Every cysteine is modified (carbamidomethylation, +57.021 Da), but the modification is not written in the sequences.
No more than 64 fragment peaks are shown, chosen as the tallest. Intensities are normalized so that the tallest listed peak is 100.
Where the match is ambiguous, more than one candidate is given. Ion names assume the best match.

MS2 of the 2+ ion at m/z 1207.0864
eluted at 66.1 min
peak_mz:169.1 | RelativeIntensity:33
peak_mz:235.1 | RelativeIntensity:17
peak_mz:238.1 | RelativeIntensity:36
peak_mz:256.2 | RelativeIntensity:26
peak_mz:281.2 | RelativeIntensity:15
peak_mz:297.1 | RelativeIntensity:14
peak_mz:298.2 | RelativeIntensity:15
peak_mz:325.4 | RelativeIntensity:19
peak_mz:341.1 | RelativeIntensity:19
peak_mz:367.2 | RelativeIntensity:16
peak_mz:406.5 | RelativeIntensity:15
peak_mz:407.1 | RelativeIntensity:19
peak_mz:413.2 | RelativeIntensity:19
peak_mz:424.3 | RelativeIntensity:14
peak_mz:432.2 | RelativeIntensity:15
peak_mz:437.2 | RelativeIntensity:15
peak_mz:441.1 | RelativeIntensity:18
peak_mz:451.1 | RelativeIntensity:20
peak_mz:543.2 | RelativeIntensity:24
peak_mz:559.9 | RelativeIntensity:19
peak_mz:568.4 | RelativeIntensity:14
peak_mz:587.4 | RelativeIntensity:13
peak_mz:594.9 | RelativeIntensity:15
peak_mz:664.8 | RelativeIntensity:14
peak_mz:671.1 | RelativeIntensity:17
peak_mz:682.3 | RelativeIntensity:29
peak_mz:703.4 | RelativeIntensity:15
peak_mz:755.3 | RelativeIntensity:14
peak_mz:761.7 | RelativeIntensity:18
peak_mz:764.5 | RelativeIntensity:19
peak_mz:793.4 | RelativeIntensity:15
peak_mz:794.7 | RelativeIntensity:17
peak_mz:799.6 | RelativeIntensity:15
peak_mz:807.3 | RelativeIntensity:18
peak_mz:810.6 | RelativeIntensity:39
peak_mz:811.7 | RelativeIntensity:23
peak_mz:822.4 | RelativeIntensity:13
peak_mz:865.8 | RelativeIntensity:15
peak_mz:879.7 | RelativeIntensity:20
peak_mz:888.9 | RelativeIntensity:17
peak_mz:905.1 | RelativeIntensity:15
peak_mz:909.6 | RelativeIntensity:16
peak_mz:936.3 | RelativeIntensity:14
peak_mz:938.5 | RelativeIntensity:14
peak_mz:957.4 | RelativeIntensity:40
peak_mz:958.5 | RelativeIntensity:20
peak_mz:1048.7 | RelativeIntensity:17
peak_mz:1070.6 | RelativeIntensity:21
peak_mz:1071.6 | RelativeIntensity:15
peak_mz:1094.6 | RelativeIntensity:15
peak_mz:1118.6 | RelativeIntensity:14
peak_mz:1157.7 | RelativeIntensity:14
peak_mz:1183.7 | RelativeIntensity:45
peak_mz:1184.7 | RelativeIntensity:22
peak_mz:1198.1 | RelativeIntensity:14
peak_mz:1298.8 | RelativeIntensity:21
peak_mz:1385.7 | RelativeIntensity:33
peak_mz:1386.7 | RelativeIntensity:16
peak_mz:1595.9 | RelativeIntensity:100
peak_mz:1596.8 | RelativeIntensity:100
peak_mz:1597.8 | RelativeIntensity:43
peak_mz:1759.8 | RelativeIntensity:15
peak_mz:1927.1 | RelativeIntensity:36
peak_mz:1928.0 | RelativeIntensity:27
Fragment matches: 432.2 = y3, 682.3 = y5, 793.4 = y6-NH3, 810.6 = y6, 811.7 = y6+i, 957.4 = y7, 958.5 = y7+i, 1070.6 = y8, 1071.6 = y8+i, 1183.7 = y9, 1184.7 = y9+i, 1198.1 = precursor-H2O^2, 1298.8 = y10, 1385.7 = y11, 1386.7 = y11+i, 1595.9 = y13, 1596.8 = y13+i, 1927.1 = y16, 1928.0 = y16+i
First choice: SGSPGTPAYPLSDLLFQSYQER - 99%
Chemical formula: C108H161N27O36; Explained intensity: 44%; Protein: Coiled-coil domain-containing protein 97 (Ccdc97, Q9DBT3); Organism: Mus musculus; Stretches of unproven order: S1-T6, P7-Y9, P10-L11, S18-Y19, Q20-R22

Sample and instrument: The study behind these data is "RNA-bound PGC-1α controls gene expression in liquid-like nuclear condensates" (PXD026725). The sample was obtained from Mus musculus. Proteins were cut into peptides with trypsin. Low-resolution MS/MS; allow 0.5 m/z on fragment masses.